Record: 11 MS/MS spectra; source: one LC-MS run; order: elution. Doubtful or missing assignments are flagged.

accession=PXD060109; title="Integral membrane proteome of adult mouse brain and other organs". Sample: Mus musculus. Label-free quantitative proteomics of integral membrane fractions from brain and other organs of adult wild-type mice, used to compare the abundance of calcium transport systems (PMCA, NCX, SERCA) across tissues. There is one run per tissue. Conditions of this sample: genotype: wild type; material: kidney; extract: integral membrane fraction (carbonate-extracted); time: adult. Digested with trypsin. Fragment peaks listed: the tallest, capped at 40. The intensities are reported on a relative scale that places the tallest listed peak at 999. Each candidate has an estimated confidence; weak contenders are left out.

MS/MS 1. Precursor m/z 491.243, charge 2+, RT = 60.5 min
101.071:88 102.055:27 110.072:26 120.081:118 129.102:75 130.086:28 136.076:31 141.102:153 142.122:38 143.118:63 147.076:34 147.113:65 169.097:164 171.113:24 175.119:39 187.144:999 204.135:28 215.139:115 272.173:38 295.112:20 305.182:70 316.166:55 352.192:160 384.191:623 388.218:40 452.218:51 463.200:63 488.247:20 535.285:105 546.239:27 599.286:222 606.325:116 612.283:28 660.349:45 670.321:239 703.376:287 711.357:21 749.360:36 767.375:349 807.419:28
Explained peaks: 147.113: y1 | 660.349: y5 | 807.419: y6 | 129.102: y1-H2O | 130.086: y1-NH3 | 147.076: a2 | 101.071: Q immonium | 120.081: F immonium
Best match: SSFAQWQK (0.90)
Likely co-fragmented peptide: TIPAFM(ox)TGK, charge 2, m/z 491.26; its peaks: 204.135: y2 | 215.139: b2 | 305.182: y3 | 452.218: y4 | 599.286: y5 | 670.321: y6 | 767.375: y7

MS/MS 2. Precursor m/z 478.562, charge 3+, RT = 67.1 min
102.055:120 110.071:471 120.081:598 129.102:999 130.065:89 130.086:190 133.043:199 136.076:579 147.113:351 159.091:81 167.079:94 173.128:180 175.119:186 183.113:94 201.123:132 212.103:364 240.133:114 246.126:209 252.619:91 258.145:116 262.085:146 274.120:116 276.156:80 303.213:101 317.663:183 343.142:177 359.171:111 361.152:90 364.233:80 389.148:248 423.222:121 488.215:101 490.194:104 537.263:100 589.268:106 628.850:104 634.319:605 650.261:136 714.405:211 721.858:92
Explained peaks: 147.113: y1 | 276.156: y2 | 423.222: y3 | 537.263: y4 | 634.319: y5 | 317.663: y5^2+ | 201.123: b2 | 361.152: b3 | 589.268: b5 | 129.102: y1-H2O | 130.086: y1-NH3 | 258.145: y2-H2O | 183.113: b2-H2O | 343.142: b3-H2O | 173.128: a2 | 359.171: int(PNF) | 389.148: int(C(cam)ID) | 488.215: int(PNFE) | 490.194: int(TC(cam)ID) | 102.055: E immonium | 120.081: F immonium | 133.043: C(cam) immonium
Best match: VTC(cam)IDPNPNFEK (0.99)

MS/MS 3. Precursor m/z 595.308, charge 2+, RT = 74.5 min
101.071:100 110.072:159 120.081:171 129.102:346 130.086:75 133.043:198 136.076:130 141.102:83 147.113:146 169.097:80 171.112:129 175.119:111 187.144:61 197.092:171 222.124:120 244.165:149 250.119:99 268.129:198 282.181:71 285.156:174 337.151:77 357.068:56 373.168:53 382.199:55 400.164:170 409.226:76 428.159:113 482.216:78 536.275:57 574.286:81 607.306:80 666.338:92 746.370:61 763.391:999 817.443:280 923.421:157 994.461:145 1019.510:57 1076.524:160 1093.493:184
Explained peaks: 147.113: y1 | 244.165: y2 | 536.275: y4 | 607.306: y5 | 817.443: y7 | 409.226: y7^2+ | 1019.510: y9 | 1076.524: y10 | 171.112: b2 | 373.168: b4 | 129.102: y1-H2O | 130.086: y1-NH3 | 282.181: int(PLA) | 574.286: int(PLAYE) | 136.076: Y immonium
Best match: IGSDPLAYEPK (0.99)

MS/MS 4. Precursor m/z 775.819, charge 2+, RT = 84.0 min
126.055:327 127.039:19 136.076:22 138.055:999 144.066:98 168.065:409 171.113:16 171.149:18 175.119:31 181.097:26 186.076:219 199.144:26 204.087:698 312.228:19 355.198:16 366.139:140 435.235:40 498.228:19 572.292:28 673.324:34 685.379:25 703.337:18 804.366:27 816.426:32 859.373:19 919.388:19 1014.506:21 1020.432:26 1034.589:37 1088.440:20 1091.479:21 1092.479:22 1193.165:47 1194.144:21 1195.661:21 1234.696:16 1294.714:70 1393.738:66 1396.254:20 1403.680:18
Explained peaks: 175.119: y1 | 859.373: y6 | 1088.440: y8 | 136.076: Y immonium
Best match: ANNYNDYGDYWR (0.90)

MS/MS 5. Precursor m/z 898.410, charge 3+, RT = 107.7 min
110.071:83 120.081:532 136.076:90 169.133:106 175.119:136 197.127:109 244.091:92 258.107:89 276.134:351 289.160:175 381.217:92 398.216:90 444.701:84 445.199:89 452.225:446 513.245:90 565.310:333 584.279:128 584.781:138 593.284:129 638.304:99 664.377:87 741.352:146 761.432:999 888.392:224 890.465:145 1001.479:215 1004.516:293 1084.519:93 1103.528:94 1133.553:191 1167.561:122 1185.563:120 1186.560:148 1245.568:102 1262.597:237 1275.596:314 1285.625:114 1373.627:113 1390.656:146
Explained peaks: 1275.596: y11 | 638.304: y11^2+ | 276.134: b3 | 1001.479: y9-NH3 | 120.081: F immonium | 136.076: Y immonium
Best match: AGFVGGQFWSAYM(ox)PC(cam)DTQNKDAVK (0.60)
Likely co-fragmented peptide: IFHDLDM(ox)LTTVQEENEPVIYNR, charge 3, m/z 898.10; its peaks: 175.119: y1 | 289.160: y2 | 398.216: b3 | 452.225: y3 | 513.245: b4 | 565.310: y4 | 664.377: y5 | 741.352: b6 | 761.432: y6 | 888.392: b7 | 1004.516: y8 | 1133.553: y9 | 1262.597: y10 | 1390.656: y11

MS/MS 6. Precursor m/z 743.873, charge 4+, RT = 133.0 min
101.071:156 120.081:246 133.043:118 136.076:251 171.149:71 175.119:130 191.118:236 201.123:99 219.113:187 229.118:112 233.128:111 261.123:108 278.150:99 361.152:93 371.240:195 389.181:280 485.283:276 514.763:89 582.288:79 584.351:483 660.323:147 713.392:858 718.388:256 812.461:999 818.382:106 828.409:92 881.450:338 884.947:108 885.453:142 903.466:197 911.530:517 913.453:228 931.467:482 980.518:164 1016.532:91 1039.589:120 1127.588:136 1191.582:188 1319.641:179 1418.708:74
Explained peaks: 175.119: y1 | 903.466: y9 | 828.409: y16^2+ | 884.947: y17^2+ | 885.453: y9-H2O | 101.071: Q immonium | 136.076: Y immonium
Best match: ELGGAIDSGAAYVLEQASSHIGNSTQAAVR (0.60)
Likely co-fragmented peptide: AFLDFHSLPYQVVEVNPVR, charge 3, m/z 744.06; its peaks: 219.113: b2 | 371.240: y3 | 485.283: y4 | 584.351: y5 | 713.392: y6 | 812.461: y7 | 818.382: b7 | 911.530: y8 | 931.467: b8 | 1039.589: y9 | 1191.582: b10 | 1319.641: b11 | 1418.708: b12

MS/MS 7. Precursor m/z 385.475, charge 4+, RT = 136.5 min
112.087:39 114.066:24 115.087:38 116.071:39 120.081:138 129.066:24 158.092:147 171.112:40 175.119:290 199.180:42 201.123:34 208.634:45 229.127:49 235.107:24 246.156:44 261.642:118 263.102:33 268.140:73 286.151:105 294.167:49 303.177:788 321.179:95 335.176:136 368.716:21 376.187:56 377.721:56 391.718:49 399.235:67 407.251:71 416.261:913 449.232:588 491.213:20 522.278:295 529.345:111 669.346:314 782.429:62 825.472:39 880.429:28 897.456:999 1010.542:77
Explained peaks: 175.119: y1 | 246.156: y2 | 303.177: y3 | 416.261: y4 | 208.634: y4^2+ | 529.345: y5 | 294.167: b2 | 407.251: b3 | 522.278: b4 | 261.642: b4^2+ | 669.346: b5 | 335.176: b5^2+ | 782.429: b6 | 391.718: b6^2+ | 897.456: b7 | 449.232: b7^2+ | 1010.542: b8 | 158.092: y1-NH3 | 229.127: y2-NH3 | 286.151: y3-NH3 | 399.235: y4-NH3 | 880.429: b7-NH3 | 129.066: int(GA) | 171.112: int(LG) | 235.107: int(DF-CO) | 263.102: int(DF) | 376.187: int(LDF) | 491.213: int(DFLD) | 112.087: R-NH3 immonium | 120.081: F immonium
Best match: RHLDFLDILLGAR (0.99)

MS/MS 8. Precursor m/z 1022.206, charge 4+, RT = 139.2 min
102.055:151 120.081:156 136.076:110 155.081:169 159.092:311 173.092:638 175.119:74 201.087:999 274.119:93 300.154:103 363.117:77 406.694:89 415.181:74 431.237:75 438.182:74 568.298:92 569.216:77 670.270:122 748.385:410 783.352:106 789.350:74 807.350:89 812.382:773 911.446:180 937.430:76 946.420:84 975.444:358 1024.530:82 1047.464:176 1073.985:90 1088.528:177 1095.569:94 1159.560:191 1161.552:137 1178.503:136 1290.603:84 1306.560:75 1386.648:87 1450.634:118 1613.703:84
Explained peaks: 175.119: y1 | 431.237: y3 | 568.298: y4 | 812.382: y6 | 406.694: y6^2+ | 975.444: y7 | 1088.528: y8 | 1159.560: y9 | 1290.603: y10 | 1450.634: y11 | 1613.703: y12 | 807.350: y12^2+ | 937.430: y14^2+ | 1073.985: y16^2+ | 201.087: b2 | 300.154: b3 | 415.181: b4 | 748.385: y6-CH4SO | 911.446: y7-CH4SO | 1024.530: y8-CH4SO | 1095.569: y9-CH4SO | 173.092: a2 | 274.119: int(SW) | 363.117: int(C(cam)MA) | 102.055: E immonium | 120.081: F immonium | 136.076: Y immonium | 159.092: W immonium
Best match: AEVDTFMFEGHDTTTSGISWFLYC(cam)MALYPM(ox)HQQR (0.90)
Likely co-fragmented peptide: EILGDRDSFQWDDLAQMTYLTMC(cam)MK, charge 3, m/z 1023.13; its peaks: 438.182: y3 | 670.270: y5 | 783.352: y6 | 946.420: y7 | 1047.464: y8 | 1161.552: b10 | 1178.503: y9 | 1306.560: y10

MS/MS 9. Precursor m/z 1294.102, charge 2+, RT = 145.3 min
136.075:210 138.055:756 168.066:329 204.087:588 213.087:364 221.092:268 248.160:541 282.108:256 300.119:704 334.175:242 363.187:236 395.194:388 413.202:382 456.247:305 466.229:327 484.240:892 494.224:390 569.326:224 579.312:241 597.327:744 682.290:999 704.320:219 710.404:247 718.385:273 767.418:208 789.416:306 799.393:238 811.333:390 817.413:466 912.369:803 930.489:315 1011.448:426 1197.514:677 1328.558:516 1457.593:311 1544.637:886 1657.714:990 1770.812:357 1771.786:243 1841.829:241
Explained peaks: 248.160: y2 | 363.187: y3 | 494.224: y4 | 682.290: y6 | 811.333: y7 | 912.369: y8 | 1011.448: y9 | 1197.514: y11 | 1328.558: y12 | 1457.593: y13 | 1544.637: y14 | 1657.714: y15 | 1770.812: y16 | 1841.829: y17 | 221.092: b2 | 334.175: b3 | 817.413: b8 | 930.489: b9 | 799.393: b8-H2O | 789.416: a8 | 213.087: int(PD) | 282.108: int(PDS-H2O) | 300.119: int(PDS) | 413.202: int(LPDS) | 484.240: int(PDSLA) | 597.327: int(PDSLAI) | 136.075: Y immonium
Best match: YGLPDSLAILSEMGEVTEGMMDTK (0.99)

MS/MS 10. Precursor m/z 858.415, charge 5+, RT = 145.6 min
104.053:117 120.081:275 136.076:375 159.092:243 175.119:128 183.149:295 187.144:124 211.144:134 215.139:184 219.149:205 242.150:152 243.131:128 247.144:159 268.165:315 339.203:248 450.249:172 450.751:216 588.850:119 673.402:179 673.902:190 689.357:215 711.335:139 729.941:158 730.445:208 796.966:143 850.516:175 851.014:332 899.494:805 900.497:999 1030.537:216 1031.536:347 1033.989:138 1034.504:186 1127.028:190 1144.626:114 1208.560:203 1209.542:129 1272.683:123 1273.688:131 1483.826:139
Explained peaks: 175.119: y1 | 1033.989: y18^2+ | 1127.028: y19^2+ | 1208.560: y20^2+ | 243.131: b2 | 215.139: a2 | 120.081: F immonium | 136.076: Y immonium | 159.092: W immonium
Best match: IEWPNAITIDYTNDLLYWADAHLGYIEFSDLEGHHR (0.60)

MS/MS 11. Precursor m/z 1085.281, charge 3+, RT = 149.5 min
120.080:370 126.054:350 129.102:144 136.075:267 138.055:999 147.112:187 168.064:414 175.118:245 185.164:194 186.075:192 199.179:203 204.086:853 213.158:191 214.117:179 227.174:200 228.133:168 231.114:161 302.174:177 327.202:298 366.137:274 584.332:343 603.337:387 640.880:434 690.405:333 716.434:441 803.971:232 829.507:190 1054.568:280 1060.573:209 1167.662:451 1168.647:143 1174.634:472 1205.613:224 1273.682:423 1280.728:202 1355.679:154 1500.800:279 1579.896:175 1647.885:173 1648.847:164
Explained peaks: 147.112: y1 | 603.337: y6 | 302.174: y6^2+ | 716.434: y7 | 829.507: y8 | 1060.573: y10 | 1174.634: y11 | 1273.682: y12 | 1500.800: y15 | 1647.885: y16 | 227.174: b2 | 1054.568: b10 | 1167.662: b11 | 584.332: b11^2+ | 1280.728: b12 | 640.880: b12^2+ | 690.405: b13^2+ | 803.971: b15^2+ | 129.102: y1-H2O | 1168.647: b22-H2O^2+ | 199.179: a2 | 185.164: int(LV-CO) | 213.158: int(LV) | 214.117: int(VN) | 228.133: int(NI) | 327.202: int(LVN) | 120.080: F immonium
Best match: LLTSDPKVEAILVNIFGGIVNC(cam)AIIANGITK (0.90)